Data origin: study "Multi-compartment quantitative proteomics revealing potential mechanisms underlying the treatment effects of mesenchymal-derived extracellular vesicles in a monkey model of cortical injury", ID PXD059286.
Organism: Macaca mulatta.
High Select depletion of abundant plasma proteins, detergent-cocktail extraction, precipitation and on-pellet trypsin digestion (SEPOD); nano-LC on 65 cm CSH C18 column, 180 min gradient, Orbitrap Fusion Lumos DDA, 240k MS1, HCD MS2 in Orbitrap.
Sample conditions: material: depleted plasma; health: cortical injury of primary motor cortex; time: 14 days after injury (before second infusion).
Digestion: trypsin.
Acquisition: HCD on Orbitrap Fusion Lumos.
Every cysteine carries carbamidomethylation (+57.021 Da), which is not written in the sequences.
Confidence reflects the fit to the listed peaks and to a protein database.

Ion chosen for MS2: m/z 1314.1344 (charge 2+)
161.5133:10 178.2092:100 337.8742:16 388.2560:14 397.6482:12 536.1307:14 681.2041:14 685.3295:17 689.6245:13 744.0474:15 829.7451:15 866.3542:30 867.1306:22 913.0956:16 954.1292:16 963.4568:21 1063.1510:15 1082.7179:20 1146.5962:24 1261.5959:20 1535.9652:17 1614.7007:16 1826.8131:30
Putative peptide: ANQQFLVYCEIDGSGNGWTVLQK
Assignment confidence: 60%
Annotation: [(1826.8131, "y16"), (1146.5962, "y11"), (963.4568, "y17++"), (1261.5959, "y12"), (685.3295, "b6-NH3"), (388.2560, "y3")]